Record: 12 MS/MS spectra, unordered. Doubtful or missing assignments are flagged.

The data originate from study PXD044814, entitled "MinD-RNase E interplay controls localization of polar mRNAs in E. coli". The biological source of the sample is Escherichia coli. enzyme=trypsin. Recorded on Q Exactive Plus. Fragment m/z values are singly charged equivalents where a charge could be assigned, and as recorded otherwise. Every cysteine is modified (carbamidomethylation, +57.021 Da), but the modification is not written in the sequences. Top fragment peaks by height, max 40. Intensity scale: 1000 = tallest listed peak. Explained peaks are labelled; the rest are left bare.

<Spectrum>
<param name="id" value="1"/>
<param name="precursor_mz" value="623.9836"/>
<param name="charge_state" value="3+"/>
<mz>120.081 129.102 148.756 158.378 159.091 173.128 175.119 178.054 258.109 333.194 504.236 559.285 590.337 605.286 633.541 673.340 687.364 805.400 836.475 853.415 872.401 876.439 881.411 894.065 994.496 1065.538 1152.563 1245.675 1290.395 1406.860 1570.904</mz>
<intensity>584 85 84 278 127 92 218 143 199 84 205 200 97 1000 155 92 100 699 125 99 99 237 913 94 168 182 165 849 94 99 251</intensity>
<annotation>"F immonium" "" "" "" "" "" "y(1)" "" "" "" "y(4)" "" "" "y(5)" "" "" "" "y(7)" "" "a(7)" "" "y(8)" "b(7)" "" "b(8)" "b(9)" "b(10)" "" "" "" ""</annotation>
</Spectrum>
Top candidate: VFERDSFLASLTEAER [high]
Bond coverage: 7 of 15
Source protein: Stringent starvation protein A (sspA, P0ACA5)
Protein positions: 190-205
Order not fixed by the main ion series: V1-F7, E13-E15

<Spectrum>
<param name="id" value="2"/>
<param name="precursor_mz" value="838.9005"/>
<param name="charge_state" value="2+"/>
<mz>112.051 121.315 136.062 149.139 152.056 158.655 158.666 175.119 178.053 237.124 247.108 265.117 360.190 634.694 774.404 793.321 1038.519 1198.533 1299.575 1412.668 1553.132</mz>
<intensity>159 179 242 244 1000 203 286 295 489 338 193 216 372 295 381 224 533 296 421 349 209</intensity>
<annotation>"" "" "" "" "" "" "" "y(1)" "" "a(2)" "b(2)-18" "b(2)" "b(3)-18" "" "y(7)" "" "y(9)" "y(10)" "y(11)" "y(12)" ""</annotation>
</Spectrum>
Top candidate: YTLTCTYNDLASVR [high]
Bond coverage: 6 of 13
Source protein: Glutamate-1-semialdehyde 2,1-aminomutase (hemL, P23893)
Protein positions: 175-188
Order not fixed by the main ion series: Y1-T2, T6-Y7, N8-V13

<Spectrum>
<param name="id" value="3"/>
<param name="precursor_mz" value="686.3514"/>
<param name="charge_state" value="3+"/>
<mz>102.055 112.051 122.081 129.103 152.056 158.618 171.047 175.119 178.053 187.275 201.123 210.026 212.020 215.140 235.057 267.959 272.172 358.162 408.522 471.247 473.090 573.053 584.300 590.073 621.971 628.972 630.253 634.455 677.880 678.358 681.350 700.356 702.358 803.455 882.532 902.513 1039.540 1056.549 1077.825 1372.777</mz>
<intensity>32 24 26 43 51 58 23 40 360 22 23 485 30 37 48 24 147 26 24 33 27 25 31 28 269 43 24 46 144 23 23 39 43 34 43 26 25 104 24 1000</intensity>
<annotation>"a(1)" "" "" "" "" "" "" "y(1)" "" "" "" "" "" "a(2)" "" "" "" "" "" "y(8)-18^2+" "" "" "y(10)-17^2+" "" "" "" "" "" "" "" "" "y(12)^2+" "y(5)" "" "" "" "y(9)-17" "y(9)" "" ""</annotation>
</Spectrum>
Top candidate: ELNSTLSQQPASVYVQHR [low]

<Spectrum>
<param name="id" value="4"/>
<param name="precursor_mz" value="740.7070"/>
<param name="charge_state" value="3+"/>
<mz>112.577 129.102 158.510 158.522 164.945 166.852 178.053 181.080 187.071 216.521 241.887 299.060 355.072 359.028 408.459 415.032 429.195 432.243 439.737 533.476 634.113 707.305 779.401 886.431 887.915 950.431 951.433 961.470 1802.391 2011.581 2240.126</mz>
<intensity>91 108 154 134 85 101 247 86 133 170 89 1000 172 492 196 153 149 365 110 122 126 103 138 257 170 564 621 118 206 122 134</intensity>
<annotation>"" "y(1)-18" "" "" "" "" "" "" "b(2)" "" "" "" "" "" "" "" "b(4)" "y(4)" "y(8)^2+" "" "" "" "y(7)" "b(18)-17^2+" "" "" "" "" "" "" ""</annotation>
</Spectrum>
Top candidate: DALEAAGLKADSAEVSM[Oxidation]IPSTK [low]

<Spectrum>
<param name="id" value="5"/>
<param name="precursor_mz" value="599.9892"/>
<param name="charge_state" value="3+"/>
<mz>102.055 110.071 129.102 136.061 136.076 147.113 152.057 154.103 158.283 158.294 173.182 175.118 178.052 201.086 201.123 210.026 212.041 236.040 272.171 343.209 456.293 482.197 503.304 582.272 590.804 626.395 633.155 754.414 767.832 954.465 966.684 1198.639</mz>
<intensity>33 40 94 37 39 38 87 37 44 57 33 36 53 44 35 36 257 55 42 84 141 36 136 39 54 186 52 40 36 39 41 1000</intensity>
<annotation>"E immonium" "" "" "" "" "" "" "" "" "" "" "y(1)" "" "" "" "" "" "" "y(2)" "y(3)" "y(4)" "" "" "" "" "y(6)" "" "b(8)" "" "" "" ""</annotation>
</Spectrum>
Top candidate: SADKAPLAAEAM[Oxidation]GIIAPR [high]
Bond coverage: 6 of 17
Source protein: Acetyl-coenzyme A carboxylase carboxyl transferase subunit alpha (accA, P0ABD6)
Protein positions: 240-257
Order not fixed by the main ion series: S1-A8, A9-M12, G13-I14

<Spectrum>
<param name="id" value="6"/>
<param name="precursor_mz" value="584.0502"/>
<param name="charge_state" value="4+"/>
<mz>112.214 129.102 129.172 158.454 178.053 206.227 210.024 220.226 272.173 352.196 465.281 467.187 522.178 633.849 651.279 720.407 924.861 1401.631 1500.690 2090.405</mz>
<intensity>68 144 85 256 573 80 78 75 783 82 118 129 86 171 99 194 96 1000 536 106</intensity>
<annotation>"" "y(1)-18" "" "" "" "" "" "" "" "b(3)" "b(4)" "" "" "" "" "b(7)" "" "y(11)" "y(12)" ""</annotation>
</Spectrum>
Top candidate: ITHIPTGIVTQCQNDRSQHK [high]
Bond coverage: 5 of 19
Source protein: Peptide chain release factor 2 (prfB, P66024)
Protein positions: 263-282
Order not fixed by the main ion series: I1-H3, P5-G7, T10-K20

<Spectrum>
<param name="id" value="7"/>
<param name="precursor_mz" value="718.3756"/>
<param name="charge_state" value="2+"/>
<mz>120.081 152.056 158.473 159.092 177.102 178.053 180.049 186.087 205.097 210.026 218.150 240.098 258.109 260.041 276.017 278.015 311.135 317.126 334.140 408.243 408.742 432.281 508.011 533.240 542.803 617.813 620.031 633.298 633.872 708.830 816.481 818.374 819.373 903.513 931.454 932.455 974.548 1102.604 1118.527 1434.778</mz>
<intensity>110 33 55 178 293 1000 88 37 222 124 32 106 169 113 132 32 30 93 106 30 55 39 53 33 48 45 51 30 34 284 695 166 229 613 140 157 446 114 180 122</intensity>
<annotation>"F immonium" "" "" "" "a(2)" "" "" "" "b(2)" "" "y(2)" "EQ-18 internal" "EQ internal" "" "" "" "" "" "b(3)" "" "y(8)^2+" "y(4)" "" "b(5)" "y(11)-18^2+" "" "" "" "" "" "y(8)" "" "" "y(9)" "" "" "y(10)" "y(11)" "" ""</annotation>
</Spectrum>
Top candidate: GFEQASPSTVTLAK [very high]
Bond coverage: 7 of 13
Source protein: Uncharacterized oxidoreductase YhhX (yhhX, P46853)
Protein positions: 332-345
Order not fixed by the main ion series: G1-F2, P7-V10, T11-L12, A13-K14

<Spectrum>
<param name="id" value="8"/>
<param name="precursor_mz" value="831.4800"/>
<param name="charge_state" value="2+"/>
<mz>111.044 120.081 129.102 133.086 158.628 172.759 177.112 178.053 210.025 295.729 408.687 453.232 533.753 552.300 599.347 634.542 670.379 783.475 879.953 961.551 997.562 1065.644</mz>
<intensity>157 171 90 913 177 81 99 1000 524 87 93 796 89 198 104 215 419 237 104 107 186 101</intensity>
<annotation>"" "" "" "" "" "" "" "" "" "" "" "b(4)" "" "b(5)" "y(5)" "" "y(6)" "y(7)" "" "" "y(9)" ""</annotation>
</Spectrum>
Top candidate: [Gln->pyro-Glu]-QILDVLDVIAPVEVR [high]
Bond coverage: 6 of 14
Source protein: Uncharacterized protein YecJ (yecJ, P0AD10)
Protein positions: 24-38
Order not fixed by the main ion series: Q1-D4, D7-V8, P11-R15

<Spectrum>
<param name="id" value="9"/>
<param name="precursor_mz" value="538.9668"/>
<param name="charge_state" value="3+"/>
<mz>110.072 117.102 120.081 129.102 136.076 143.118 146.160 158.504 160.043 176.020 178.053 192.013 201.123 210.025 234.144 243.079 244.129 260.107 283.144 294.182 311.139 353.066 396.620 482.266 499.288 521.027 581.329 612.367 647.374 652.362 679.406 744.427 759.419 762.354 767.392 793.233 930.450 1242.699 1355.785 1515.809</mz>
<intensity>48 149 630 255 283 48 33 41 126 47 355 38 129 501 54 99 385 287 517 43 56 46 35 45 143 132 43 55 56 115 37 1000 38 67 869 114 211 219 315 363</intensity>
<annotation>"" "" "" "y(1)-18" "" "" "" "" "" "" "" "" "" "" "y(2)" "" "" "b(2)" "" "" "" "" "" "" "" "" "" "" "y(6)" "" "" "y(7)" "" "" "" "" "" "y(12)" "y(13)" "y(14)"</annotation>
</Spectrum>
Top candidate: VCLGAEKIPSINVSK [high]
Bond coverage: 6 of 14
Source protein: Pyruvate kinase II (pykA, P21599)
Protein positions: 337-351
Order not fixed by the main ion series: G4-I8, S10-V13, S14-K15

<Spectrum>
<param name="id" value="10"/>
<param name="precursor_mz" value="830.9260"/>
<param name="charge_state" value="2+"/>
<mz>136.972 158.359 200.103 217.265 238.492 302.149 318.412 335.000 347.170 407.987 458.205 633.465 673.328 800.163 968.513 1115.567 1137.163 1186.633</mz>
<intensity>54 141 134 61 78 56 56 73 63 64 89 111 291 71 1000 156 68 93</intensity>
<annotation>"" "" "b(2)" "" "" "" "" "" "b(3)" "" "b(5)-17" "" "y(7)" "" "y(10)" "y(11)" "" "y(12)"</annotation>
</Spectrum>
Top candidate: AQFGAAFPVVPGETGGR [high]
Bond coverage: 6 of 16
Source protein: Threonylcarbamoyl-AMP synthase (tsaC, Q8X8F8)
Protein positions: 156-172
Order not fixed by the main ion series: A1-Q2, G4-A5, P8-V10, P11-R17

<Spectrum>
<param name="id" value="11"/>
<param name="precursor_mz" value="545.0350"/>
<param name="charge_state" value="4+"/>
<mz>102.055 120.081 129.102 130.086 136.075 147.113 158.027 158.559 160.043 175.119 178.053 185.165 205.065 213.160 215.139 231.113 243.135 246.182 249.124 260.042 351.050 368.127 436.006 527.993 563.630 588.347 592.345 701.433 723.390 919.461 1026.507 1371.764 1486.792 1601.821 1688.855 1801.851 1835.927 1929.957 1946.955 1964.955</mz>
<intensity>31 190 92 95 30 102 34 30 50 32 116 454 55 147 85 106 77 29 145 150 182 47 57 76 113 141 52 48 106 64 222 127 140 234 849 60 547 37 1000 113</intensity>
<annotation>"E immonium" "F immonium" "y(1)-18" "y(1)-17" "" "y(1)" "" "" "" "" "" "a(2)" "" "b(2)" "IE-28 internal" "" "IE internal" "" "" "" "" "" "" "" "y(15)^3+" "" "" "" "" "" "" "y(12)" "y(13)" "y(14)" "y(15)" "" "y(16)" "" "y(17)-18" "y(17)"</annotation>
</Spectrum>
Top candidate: VIEFSDDSIEARQREIAAK [high]
Bond coverage: 7 of 18
Source protein: Ferric uptake regulation protein (fur, P0A9B1)
Protein positions: 99-117
Order not fixed by the main ion series: V1-I2, S8-A18

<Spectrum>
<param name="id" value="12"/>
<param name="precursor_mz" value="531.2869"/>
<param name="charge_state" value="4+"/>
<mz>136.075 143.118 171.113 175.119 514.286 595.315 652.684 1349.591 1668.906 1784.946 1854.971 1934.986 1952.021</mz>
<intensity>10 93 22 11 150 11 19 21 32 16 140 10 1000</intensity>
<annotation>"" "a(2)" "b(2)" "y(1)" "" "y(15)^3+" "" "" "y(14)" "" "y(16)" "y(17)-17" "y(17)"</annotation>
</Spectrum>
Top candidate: GIPADLEDRRVEITGPVER [high]
Bond coverage: 5 of 18
Source protein: Malate synthase A (aceB, P08997)
Protein positions: 82-100
Order not fixed by the main ion series: G1-I2, L6-E18